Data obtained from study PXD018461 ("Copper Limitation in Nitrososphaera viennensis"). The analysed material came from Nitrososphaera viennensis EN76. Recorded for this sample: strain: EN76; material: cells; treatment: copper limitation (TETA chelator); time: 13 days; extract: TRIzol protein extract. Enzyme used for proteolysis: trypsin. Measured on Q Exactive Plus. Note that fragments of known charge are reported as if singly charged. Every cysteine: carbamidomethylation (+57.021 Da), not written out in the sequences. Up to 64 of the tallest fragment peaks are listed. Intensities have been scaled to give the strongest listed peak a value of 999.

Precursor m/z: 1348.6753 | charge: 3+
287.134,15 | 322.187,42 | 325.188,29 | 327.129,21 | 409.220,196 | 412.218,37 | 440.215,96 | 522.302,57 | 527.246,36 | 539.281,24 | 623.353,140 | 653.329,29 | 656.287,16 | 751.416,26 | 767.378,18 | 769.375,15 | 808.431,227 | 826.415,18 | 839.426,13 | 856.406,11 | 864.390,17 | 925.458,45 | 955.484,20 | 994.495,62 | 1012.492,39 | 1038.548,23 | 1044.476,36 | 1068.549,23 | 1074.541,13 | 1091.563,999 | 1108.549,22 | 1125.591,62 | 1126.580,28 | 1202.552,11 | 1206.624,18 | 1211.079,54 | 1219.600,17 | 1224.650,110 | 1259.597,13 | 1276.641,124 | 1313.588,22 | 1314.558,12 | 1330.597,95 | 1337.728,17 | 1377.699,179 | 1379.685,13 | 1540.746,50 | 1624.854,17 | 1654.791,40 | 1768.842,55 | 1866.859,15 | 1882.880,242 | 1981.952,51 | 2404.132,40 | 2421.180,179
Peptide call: LVSPVQDSELGVLTANPGDGLVNNNYTGQPWGQTLSFR
Estimated probability: 99%
Modified residues: none
Monoisotopic mass: 4043.0025 Da
Matched intensity: 88%
Species: Nitrososphaera viennensis
Observed mass: 4043.004 Da
Order not fixed by the main ion series: L1-S8, T14-N16, P17-L21, F37-R38
What each peak is:
287.134,15 [TAN internal] | 322.187,42 [y2] | 325.188,29 [PVQ internal] | 327.129,21 [PGDG internal] | 409.220,196 [y3] | 412.218,37 [SPVQ internal] | 440.215,96 [PVQD internal] | 522.302,57 [y4] | 527.246,36 [PVQDS internal] | 539.281,24 [PGDGLV internal] | 623.353,140 [y5] | 653.329,29 [unknown] | 656.287,16 [PVQDSE internal] | 751.416,26 [y6] | 767.378,18 [unknown] | 769.375,15 [unknown] | 808.431,227 [y7] | 826.415,18 [b8] | 839.426,13 [unknown] | 856.406,11 [unknown] | 864.390,17 [unknown] | 925.458,45 [unknown] | 955.484,20 [b9] | 994.495,62 [y8] | 1012.492,39 [unknown] | 1038.548,23 [unknown] | 1044.476,36 [unknown] | 1068.549,23 [b10] | 1074.541,13 [y9-NH3] | 1091.563,999 [y9] | 1108.549,22 [b11-NH3] | 1125.591,62 [b11] | 1126.580,28 [unknown] | 1202.552,11 [y22-NH3(2+)] | 1206.624,18 [b12-H2O] | 1211.079,54 [y22(2+)] | 1219.600,17 [y10] | 1224.650,110 [b12] | 1259.597,13 [y11-NH3] | 1276.641,124 [y11] | 1313.588,22 [unknown] | 1314.558,12 [unknown] | 1330.597,95 [unknown] | 1337.728,17 [b13] | 1377.699,179 [y12] | 1379.685,13 [unknown] | 1540.746,50 [y13] | 1624.854,17 [unknown] | 1654.791,40 [y14] | 1768.842,55 [y15] | 1866.859,15 [unknown] | 1882.880,242 [y16] | 1981.952,51 [y17] | 2404.132,40 [y22-NH3] | 2421.180,179 [y22]